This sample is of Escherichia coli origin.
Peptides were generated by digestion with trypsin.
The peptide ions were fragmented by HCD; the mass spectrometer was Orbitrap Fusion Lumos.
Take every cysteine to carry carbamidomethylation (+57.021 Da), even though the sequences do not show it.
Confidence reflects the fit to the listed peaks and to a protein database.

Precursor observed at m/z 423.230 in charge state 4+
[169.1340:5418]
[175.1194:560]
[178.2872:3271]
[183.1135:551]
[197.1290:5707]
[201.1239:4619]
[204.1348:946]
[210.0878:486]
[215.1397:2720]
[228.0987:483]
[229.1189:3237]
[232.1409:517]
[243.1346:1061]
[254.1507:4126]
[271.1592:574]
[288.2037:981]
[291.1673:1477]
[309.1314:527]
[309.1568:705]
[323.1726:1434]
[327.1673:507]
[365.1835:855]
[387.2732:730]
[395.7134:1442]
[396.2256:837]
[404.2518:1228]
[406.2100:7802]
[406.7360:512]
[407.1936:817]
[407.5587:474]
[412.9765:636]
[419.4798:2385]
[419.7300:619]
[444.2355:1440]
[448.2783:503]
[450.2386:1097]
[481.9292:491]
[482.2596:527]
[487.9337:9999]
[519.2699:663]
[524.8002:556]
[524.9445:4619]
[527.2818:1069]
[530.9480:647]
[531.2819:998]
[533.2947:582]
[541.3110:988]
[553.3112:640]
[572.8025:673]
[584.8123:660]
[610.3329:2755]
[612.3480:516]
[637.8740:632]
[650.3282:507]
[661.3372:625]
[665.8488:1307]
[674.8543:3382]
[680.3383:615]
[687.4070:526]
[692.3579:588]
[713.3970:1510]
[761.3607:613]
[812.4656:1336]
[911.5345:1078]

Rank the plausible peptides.
1. VELENGHVVTAHISGK [high]

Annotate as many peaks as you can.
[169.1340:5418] ?
[175.1194:560] ?
[178.2872:3271] ?
[183.1135:551] ?
[197.1290:5707] ?
[201.1239:4619] a2
[204.1348:946] y2
[210.0878:486] ?
[215.1397:2720] ?
[228.0987:483] ?
[229.1189:3237] b2
[232.1409:517] ?
[243.1346:1061] ?
[254.1507:4126] ?
[271.1592:574] y5++
[288.2037:981] ?
[291.1673:1477] y3
[309.1314:527] internal NGH
[309.1568:705] ?
[323.1726:1434] ?
[327.1673:507] ?
[365.1835:855] ?
[387.2732:730] ?
[395.7134:1442] ?
[396.2256:837] ?
[404.2518:1228] y4
[406.2100:7802] ?
[406.7360:512] y8++
[407.1936:817] ?
[407.5587:474] ?
[412.9765:636] ?
[419.4798:2385] ?
[419.7300:619] ?
[444.2355:1440] ?
[448.2783:503] ?
[450.2386:1097] y13+++
[481.9292:491] ?
[482.2596:527] ?
[487.9337:9999] y14+++
[519.2699:663] ?
[524.8002:556] y10++
[524.9445:4619] ?
[527.2818:1069] ?
[530.9480:647] y15+++
[531.2819:998] y15+++ 13C
[533.2947:582] ?
[541.3110:988] y5
[553.3112:640] y11++
[572.8025:673] ?
[584.8123:660] ?
[610.3329:2755] y12++
[612.3480:516] y6
[637.8740:632] ?
[650.3282:507] ?
[661.3372:625] ?
[665.8488:1307] y13-H2O++
[674.8543:3382] y13++
[680.3383:615] ?
[687.4070:526] ?
[692.3579:588] ?
[713.3970:1510] y7
[761.3607:613] b7-H2O
[812.4656:1336] y8
[911.5345:1078] y9

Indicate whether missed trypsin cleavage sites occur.
None.

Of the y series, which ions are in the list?
y2, y3, y4, y5, y6, y7, y8, y9, y10, y11, y12, y13, y14 and y15.

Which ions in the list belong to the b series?
b2.

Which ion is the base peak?
What appears at m/z 487.9337 is y14+++, namely the last 14 residues (LENGHVVTAHISGK), charge 3+.